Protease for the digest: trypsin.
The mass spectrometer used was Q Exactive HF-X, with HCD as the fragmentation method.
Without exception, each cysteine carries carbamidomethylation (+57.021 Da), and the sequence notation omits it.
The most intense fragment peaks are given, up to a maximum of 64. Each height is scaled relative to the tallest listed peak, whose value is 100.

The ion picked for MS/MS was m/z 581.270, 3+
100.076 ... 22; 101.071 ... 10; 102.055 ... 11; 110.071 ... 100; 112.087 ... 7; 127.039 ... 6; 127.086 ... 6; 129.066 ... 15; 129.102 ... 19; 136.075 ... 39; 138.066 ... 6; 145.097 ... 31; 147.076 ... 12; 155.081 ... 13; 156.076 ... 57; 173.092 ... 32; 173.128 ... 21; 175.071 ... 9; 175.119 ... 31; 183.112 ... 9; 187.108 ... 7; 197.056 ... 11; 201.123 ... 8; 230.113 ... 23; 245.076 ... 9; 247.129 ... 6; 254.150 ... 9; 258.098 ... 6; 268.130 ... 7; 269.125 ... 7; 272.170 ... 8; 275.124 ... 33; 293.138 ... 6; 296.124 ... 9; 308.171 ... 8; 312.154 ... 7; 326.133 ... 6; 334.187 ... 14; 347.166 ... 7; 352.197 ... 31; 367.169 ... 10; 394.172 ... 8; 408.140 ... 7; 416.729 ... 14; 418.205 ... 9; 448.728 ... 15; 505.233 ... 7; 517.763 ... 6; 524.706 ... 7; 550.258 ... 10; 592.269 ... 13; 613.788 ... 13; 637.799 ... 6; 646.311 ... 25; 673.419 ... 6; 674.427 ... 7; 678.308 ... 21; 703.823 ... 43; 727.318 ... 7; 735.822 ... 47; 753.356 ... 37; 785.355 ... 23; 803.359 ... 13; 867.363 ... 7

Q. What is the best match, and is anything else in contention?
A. ATVDEQSDRPSM[Oxidation]HPR
Confidence: 99%

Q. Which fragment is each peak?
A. 101.071 = imm. Q; 102.055 = imm. E; 110.071 = imm. H; 112.087 = imm. R-NH3; 145.097 = a2; 155.081 = b2-H2O; 173.092 = b2; 175.119 = y1; 254.150 = b3-H2O; 272.170 = y2; 416.729 = y7-CH4SO++; 448.728 = y7++; 550.258 = b10++; 613.788 = y10++; 646.311 = y11-CH4SO++; 678.308 = y11++; 735.822 = b13++; 753.356 = y13-CH4SO++; 785.355 = y13++

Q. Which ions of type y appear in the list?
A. y1, y2, y7, y10, y11 and y13.